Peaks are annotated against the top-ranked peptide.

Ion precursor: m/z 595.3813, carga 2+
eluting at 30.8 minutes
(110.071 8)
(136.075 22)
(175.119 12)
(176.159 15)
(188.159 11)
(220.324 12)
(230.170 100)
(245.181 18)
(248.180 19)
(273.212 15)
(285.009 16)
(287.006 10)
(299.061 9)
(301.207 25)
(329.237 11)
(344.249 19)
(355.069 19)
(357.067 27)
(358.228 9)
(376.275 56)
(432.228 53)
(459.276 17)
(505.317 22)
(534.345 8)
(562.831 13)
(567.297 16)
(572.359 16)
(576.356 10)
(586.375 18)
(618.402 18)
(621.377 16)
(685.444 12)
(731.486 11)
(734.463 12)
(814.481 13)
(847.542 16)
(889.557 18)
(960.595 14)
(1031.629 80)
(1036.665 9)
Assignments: 376.28 (y1 +K[TMT6plex]), 505.32 (y2 +E), 618.40 (y3 +L), 731.49 (y4 +L), 889.56 (y6 +GT), 301.21 (b1 +[TMT6plex]-A), 358.23 (b2 +G), 459.28 (b3 +T), 572.36 (b4 +L), 685.44 (b5 +L), 814.48 (b6 +E), 273.21 (a1), 586.38 (prec-H2O^2), 230.17 (whole tag)
Assignment: [TMT6plex]-AGTLLEK[TMT6plex] (99%)
Intensity explained: 43%; Bond coverage: 6 of 6; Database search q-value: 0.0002; Residues whose order the peaks leave open: none

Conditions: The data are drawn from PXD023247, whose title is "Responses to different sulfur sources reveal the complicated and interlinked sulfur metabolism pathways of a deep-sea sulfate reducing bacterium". Taxon: Oceanidesulfovibrio marinus. Sample details: run type: fraction series; strain: CS1; material: cells. Digestion protease: trypsin. MS instrument: Q Exactive Plus | fragmentation: HCD.